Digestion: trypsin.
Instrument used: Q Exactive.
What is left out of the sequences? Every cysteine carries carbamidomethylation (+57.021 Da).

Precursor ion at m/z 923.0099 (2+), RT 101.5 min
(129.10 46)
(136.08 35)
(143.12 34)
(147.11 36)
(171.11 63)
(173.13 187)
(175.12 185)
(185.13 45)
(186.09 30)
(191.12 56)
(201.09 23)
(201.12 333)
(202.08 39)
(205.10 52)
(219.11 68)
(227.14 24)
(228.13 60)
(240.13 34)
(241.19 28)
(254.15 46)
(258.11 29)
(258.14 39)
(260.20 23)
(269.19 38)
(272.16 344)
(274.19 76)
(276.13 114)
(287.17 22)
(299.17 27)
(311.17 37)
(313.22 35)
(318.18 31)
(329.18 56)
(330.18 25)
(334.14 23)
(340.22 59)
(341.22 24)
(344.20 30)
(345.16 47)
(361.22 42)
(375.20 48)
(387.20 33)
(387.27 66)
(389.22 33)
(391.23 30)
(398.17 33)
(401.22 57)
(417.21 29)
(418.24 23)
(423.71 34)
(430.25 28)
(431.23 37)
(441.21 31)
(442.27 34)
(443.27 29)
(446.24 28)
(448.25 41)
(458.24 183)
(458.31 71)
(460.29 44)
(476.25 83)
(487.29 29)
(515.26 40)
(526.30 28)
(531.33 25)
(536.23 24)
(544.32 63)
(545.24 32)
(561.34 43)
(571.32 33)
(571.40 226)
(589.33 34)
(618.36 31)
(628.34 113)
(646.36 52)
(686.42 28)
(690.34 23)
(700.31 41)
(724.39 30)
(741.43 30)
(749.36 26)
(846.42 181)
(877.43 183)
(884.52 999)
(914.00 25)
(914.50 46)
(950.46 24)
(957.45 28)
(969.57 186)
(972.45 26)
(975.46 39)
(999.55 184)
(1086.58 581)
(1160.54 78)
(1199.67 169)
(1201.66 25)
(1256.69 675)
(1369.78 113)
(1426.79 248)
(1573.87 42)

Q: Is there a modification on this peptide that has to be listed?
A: No modification to report.

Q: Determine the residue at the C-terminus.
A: Arginine, written R.

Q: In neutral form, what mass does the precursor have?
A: The value is 1844.005 Da, the product of (m/z − 1.00728) and 2.

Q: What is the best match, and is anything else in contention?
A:
* SLAFGLGLSDPTDLAIVR (99%)

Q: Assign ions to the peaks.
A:
- int GL-CO, 143.12
- int GL, 171.11
- a2, 173.13
- y1, 175.12
- int LA, 185.13
- int AF-CO, 191.12
- b2, 201.12
- int FG, 205.10
- int AF, 219.11
- int GLG, 228.13
- int GLS-H2O, 240.13
- b3-H2O, 254.15
- int GLS, 258.14
- b3, 272.16
- y2, 274.19
- int AFG, 276.13
- int FGL, 318.18
- int GLGL, 341.22
- int FGLG, 375.20
- y3, 387.27
- int LAFG, 389.22
- b4-H2O, 401.22
- a5, 448.25
- b5-H2O, 458.24
- y4, 458.31
- b5, 476.25
- a6, 561.34
- b6-H2O, 571.32
- y5, 571.40
- b6, 589.33
- a7, 618.36
- b7-H2O, 628.34
- b7, 646.36
- y6, 686.42
- b8-H2O, 741.43
- y8, 884.52
- prec-H2O^2, 914.00
- prec-NH3^2, 914.50
- y9, 999.55
- y10, 1086.58
- y11, 1199.67
- y12, 1256.69
- y13, 1369.78
- y14, 1426.79
- y15, 1573.87
Probable co-eluting peptide: AEGFEVLGFPANNFLGQEPGSESEIK, charge 3, m/z 922.78; its peaks: y1 147.11, b2 201.09, b3 258.11, y2 260.20, y8 846.42, b9 950.46, y9 975.46, y11 1160.54